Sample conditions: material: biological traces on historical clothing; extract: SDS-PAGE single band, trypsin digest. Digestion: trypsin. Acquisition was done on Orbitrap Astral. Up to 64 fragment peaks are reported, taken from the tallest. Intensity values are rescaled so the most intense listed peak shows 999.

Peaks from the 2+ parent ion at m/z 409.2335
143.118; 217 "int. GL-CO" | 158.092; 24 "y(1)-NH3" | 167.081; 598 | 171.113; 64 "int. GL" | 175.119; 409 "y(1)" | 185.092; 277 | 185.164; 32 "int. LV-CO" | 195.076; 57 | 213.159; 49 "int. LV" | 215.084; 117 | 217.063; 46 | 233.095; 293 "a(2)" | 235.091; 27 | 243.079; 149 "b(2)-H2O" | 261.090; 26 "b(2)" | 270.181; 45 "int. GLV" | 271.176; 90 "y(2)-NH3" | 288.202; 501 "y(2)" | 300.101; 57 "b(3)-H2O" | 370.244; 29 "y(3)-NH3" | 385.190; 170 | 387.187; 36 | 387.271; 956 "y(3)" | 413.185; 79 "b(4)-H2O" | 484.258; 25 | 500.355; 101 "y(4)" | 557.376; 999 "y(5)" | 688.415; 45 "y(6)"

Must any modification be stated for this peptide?
Modifications to report: none.

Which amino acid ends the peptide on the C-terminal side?
The residue is arginine (R).

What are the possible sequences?
EMGLVLR, probability 0.99

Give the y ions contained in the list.
y1, y2, y3, y4, y5 and y6.

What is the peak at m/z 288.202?
The peak at m/z 288.202 belongs to y(2), i.e. the last 2 residues (LR), charge 1+.

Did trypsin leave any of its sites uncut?
Count: 0.